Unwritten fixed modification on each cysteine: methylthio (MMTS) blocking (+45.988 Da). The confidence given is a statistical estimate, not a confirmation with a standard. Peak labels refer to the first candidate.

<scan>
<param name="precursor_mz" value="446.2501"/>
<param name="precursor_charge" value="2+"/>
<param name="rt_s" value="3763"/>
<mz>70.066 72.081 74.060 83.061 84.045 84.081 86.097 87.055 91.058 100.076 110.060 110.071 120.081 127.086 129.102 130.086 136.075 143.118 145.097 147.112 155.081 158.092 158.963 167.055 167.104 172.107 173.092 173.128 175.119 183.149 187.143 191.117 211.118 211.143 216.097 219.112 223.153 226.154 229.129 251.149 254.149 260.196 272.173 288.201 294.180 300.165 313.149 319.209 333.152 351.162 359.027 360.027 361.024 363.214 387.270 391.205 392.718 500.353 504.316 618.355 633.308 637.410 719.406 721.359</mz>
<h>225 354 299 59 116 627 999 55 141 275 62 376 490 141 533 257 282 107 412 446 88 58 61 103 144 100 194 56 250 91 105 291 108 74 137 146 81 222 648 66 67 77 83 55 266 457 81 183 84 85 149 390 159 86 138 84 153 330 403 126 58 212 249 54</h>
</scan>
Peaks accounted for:
| m/z | ion |
|---|---|
| 86.097 | imm(L/I) |
| 84.081 | imm(K-NH3) |
| 129.102 | y1-H2O+ |
| 120.081 | imm(F) |
| 147.112 | y1+ |
| 145.097 | a2+ |
| 504.316 | y4+ |
| 74.060 | imm(T) |
| 294.180 | y2+ |
| 130.086 | y1-NH3+ |
| 719.406 | y6+ |
| 70.066 | imm(P) |
| 173.092 | b2+ |
| 618.355 | y5+ |
| 155.081 | b2-H2O+ |
| 313.149 | internal TNP |
| 87.055 | imm(N) |
Suggested sequence: ATTNPIFK (high)
PTMs: none
Elemental formula: C41H66N10O12
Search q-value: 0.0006
Source protein: Myosin-4 (MYO4, P32492)
Protein positions: 596-603
Organism: Saccharomyces cerevisiae
Residues the ladder does not order: A1-T2, P5-I6

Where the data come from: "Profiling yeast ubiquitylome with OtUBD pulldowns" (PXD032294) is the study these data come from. Species: Saccharomyces cerevisiae. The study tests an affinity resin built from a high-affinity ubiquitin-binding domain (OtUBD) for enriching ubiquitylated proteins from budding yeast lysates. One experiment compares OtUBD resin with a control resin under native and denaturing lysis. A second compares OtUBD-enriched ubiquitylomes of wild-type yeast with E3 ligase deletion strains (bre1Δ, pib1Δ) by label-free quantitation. Sample conditions: material: whole cell lysate, affinity pulldown eluate; medium: YPD; time: mid-exponential phase. The peptides result from digestion with trypsin. Source instrument: Q Exactive.